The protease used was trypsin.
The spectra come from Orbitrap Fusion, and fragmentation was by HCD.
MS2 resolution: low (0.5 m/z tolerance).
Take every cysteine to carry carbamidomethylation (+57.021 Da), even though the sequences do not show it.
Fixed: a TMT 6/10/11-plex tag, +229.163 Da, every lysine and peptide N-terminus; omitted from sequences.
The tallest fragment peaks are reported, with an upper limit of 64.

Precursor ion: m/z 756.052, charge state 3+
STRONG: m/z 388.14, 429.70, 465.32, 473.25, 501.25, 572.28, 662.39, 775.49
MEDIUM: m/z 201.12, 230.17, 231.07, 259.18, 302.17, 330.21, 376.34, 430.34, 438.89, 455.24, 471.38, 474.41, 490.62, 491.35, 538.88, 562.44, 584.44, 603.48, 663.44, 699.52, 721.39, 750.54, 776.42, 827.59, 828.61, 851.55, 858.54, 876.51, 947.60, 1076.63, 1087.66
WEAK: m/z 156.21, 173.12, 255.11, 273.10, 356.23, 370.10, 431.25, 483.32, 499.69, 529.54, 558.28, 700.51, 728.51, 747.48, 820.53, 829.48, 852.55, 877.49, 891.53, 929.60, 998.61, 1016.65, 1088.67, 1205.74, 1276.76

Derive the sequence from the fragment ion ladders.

The precursor at m/z 756.052 with charge 3+ has a neutral mass of 2265.134 Da.

Here is the y series, read from the C-terminus and starting from water plus a proton (19.018):
y1 156.21: +137.19 = H
y2 255.11: +98.90 = V
y3 356.23: +101.12 = T
y5 558.28: +202.05 = a gap that fits A + M, or D + S, or T + T (order open)
y6 721.39: +163.11 = Y
y7 820.53: +99.14 = V
y8 891.53: +71.00 = A
The whole peptide (MH+) lies 1374.61 above the last y ion, matching a gap that this step does not resolve

b ladder from the N-terminus, baseline proton = 1.007:
b ion 662.39: +661.38 = a gap that this step does not resolve
b ion 775.49: +113.10 = L/I
b ion 876.51: +101.02 = T
b ion 947.60: +71.09 = A
b ion 1076.63: +129.03 = E
b ion 1205.74: +129.11 = E
b ion 1276.76: +71.02 = A

Between the cleavages of b 1276.76 and y 891.53, by the precursor mass: 98.86 = V

What the steps support is (661.38 Da)LTAEEAVAVY(202.05 Da)TVH; they leave the rest open. Mass does not tell L from I, so L stands for either.

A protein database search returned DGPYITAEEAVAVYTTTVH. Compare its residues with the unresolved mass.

Gap 661.38 -> [TMT6plex]-DGPY (661.327)
Gap 202.05 -> TT (202.095)
Whole peptide: calculated 2265.137 Da, measured 2265.134.

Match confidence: almost certain, 99%
Fragment ions: 775.49 -> b5; 662.39 -> b4; 876.51 -> b6; 947.60 -> b7; 663.44 -> b4 13C; 858.54 -> b6-H2O; 603.48 -> b9++; 1076.63 -> b8; 776.42 -> b5 13C; 721.39 -> y6; 471.38 -> a3; 747.48 -> a5; 1276.76 -> b10; 929.60 -> b7-H2O; 356.23 -> y3; 820.53 -> y7; 1205.74 -> b9; 891.53 -> y8; 156.21 -> y1; 558.28 -> y5; 173.12 -> b1++; 255.11 -> y2; 877.49 -> b6 13C